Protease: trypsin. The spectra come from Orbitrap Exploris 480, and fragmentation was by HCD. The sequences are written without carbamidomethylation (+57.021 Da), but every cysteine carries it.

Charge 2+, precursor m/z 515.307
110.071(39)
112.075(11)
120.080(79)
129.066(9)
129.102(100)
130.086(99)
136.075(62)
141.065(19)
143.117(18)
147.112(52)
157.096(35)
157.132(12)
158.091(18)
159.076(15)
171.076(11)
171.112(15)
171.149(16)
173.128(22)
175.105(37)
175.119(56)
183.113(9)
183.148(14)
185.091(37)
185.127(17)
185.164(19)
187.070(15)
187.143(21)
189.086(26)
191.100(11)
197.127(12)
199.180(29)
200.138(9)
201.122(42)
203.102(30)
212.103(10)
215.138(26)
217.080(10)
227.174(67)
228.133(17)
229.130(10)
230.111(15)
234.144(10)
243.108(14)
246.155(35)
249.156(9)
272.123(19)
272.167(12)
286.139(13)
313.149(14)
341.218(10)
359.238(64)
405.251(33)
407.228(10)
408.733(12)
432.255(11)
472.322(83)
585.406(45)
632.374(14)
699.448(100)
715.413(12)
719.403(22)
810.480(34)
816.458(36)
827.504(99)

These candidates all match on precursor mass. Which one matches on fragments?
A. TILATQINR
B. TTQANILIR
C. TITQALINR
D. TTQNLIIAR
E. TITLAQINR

The answer is TTQNLIIAR, option D. Matches (b and y ions) = 2 for A, 4 for B, 2 for C, 8 for D and 2 for E.

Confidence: 0.99
Annotated peaks: 699.448 = y6 | 827.504 = y7 | 472.322 = y4 | 359.238 = y3 | 175.119 = y1 | 585.406 = y5 | 185.091 = b2-H2O | 175.105 = a2 | 246.155 = y2 | 810.480 = y7-NH3 | 203.102 = b2 | 158.091 = y1-NH3 | 313.149 = b3-H2O | 341.218 = int NLI | 229.130 = y2-NH3